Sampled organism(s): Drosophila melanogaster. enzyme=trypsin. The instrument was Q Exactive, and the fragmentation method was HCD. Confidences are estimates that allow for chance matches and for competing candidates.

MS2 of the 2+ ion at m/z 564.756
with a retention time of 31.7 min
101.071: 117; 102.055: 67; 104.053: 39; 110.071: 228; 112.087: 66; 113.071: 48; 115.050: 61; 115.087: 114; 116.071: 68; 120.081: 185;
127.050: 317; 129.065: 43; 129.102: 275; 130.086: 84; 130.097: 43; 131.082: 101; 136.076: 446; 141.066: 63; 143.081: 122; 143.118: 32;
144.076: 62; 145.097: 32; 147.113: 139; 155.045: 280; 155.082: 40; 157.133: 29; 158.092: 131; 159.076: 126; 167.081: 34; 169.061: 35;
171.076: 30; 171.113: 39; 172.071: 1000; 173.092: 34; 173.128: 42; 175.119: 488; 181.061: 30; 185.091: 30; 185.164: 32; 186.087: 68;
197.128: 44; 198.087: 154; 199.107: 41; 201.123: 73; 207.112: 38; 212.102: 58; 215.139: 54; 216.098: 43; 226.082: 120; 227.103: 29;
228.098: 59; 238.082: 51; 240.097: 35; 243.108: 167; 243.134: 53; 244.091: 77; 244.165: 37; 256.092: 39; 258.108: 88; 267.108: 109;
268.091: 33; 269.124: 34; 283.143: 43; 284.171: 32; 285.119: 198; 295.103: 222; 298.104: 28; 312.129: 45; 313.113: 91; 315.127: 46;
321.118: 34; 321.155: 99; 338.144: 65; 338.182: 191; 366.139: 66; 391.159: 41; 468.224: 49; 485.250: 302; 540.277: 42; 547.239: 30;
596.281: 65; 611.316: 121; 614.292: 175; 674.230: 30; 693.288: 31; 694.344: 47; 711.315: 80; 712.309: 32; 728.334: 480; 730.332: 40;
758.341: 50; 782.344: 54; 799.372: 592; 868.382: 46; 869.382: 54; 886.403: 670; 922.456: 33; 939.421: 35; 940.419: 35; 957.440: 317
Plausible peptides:
1. GNASANEFYR (99%)
Molecular formula: C48H69N15O17 | Share of listed intensity explained: 61% | Backbone bonds with an ion: 8 of 9 | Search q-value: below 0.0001 | Source protein: Huntingtin interacting protein 1 (Hip1, Q8MQJ8) | Location: 963-972 | Neutral mass: 1127.497 Da
Interpreted peaks: 102.06 (imm E) | 112.09 (imm R-NH3) | 120.08 (imm F) | 131.08 (internal AS-CO) | 136.08 (imm Y) | 141.07 (internal AS-H2O) | 144.08 (a2) | 155.05 (b2-NH3) | 158.09 (y1-NH3) | 159.08 (internal AS) | 172.07 (b2) | 175.12 (y1) | 186.09 (internal NA) | 216.10 (internal NE-CO) | 226.08 (b3-NH3) | 243.11 (b3) | 244.09 (internal NE) | 312.13 (b4-H2O) | 313.11 (b4-NH3) | 315.13 (internal ANE) | 321.16 (y2-NH3) | 338.18 (y2) | 391.16 (internal NEF) | 468.22 (y3-NH3) | 485.25 (y3) | 596.28 (y4-H2O) | 614.29 (y4) | 711.32 (y5-NH3) | 728.33 (y5) | 782.34 (y6-NH3) | 799.37 (y6) | 869.38 (y7-NH3) | 886.40 (y7) | 939.42 (y8-H2O) | 940.42 (y8-NH3) | 957.44 (y8)